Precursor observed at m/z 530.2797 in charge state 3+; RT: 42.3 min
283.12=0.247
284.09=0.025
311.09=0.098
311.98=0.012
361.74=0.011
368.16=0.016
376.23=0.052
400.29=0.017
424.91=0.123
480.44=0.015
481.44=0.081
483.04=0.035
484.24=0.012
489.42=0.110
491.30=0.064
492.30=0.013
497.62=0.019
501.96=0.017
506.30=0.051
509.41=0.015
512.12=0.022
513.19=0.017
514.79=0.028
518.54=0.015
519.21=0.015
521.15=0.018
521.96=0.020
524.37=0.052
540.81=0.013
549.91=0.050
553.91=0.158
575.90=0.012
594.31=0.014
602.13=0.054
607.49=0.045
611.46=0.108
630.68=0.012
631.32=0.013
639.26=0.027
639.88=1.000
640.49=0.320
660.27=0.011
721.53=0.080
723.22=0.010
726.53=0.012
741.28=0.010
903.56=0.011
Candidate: FYGDEEK[TMT6plex]DK[TMT6plex] - very strong, 99%
Modifications: a TMT 6/10/11-plex tag on K7 and a TMT 6/10/11-plex tag on K9
Calculated mass: 1587.8186 Da
Share of listed intensity explained: 73%
Cleavages seen: 8 of 8
Protein match: Calreticulin (CALR, P27797)
Position in protein: 56-64
Protein's organism: Homo sapiens
Measured neutral mass: 1587.817 Da
Annotation: 376.23 y1, 491.30 y2, 424.91 y3 2+, 489.42 y4 2+, 553.91 y5 2+, 611.46 y6 2+, 639.88 y7 2+, 721.53 y8 2+, 481.44 y8 3+, 311.09 b2, 483.04 b4, 549.91 b7 2+, 607.49 b8 2+, 283.12 a2, 524.37 precursor-H2O 3+, 484.24 b4 M+1, 492.30 y2 M+1

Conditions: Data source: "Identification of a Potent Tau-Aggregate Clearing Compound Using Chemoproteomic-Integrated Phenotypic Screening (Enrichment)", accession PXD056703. Source species: Homo sapiens. Experimental condition: strain: SH-SY5Y; material: cell lysate; extract: streptavidin enrichment of probe-labelled proteins. Proteins were subjected to digestion with trypsin. Mass spectrometer: Orbitrap Fusion Lumos. Fragmentation method: CID. Fragments were measured at unit resolution, so match them within 0.5 m/z.